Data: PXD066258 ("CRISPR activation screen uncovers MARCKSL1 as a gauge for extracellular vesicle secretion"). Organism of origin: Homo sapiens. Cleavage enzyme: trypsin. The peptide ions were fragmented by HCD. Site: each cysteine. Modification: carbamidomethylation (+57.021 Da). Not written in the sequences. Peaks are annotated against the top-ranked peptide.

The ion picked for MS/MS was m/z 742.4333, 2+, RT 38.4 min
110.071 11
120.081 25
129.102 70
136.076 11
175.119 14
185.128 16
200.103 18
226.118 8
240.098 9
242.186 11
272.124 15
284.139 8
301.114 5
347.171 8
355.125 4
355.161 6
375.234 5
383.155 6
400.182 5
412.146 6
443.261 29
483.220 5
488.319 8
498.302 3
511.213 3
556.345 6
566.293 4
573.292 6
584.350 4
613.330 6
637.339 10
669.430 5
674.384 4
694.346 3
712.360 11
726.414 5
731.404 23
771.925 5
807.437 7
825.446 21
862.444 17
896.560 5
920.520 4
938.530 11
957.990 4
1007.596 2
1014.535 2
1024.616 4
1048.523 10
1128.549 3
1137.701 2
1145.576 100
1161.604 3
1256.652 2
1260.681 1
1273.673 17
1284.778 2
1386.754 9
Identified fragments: 120.08 (imm(F)) | 129.10 (y1-H2O) | 200.10 (b2) | 347.17 (b3) | 443.26 (y4) | 556.35 (y5) | 669.43 (y6) | 896.56 (y8) | 1007.60 (y9-NH3) | 1024.62 (y9) | 1137.70 (y10) | 1284.78 (y11)
Top candidate: AQFLQNLLLPQAK
Confidence: confident, 99%
Modifications: none; Intensity explained: 28%; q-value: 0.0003; Observed mass: 1482.852 Da; Order not fixed by the main ion series: A1-Q2, N6-L7, P10-K13